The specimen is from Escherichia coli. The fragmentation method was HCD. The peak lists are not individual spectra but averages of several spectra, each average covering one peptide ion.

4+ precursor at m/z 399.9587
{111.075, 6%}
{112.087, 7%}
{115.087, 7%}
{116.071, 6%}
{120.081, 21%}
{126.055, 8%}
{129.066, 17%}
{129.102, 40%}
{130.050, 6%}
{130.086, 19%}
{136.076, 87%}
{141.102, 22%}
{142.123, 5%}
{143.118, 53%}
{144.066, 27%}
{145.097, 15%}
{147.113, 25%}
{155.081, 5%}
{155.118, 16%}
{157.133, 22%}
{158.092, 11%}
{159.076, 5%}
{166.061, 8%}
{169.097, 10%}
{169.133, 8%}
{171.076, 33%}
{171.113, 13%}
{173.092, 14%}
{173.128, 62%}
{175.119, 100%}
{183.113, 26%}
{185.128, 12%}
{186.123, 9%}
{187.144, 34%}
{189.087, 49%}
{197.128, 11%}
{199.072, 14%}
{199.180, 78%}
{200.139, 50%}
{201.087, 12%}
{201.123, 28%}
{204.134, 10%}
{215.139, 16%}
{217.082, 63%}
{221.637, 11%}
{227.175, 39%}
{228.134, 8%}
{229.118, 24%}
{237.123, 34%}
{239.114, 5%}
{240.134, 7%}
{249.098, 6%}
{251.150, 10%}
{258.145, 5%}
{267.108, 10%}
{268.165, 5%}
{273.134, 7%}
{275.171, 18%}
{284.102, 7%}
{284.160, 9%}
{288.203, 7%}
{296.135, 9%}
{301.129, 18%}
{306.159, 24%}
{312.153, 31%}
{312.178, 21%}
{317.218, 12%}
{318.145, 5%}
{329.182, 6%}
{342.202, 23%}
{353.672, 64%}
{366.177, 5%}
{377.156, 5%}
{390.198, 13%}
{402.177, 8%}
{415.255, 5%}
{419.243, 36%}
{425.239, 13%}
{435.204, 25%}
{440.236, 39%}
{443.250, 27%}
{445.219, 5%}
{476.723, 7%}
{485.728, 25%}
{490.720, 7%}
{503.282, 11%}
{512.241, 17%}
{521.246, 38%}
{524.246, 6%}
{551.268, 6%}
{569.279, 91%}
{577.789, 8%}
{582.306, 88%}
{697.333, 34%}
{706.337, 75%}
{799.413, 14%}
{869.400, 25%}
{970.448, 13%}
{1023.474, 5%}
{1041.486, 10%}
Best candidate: ILDTLATYHEQHR
How sure: 0.99
PTMs: none; Elemental formula: C70H109N21O22; Calculated mass: 1595.8056 Da; Intensity explained: 40%; Bonds covered: 11 of 12; Protein match: Selenocysteine-specific elongation factor (selB, P14081); Location: 423-435; Organism: Escherichia coli
Ions assigned: imm. R-NH3 (112.087); imm. Y (136.076); y1-NH3 (158.092); y1 (175.119); a2 (199.180); b2 (227.175); y2 (312.178); b3 (342.202); y5^2+ (353.672); internal-TYH (402.177); a4 (415.255); b4-H2O (425.239); y6^2+ (435.204); y3 (440.236); b4 (443.250); y7-H2O^2+ (476.723); y7^2+ (485.728); y8-H2O^2+ (512.241); y8^2+ (521.246); y4-H2O (551.268); y4 (569.279); y9^2+ (577.789); y5 (706.337); y6 (869.400); y7 (970.448); y8-H2O (1023.474); y8 (1041.486)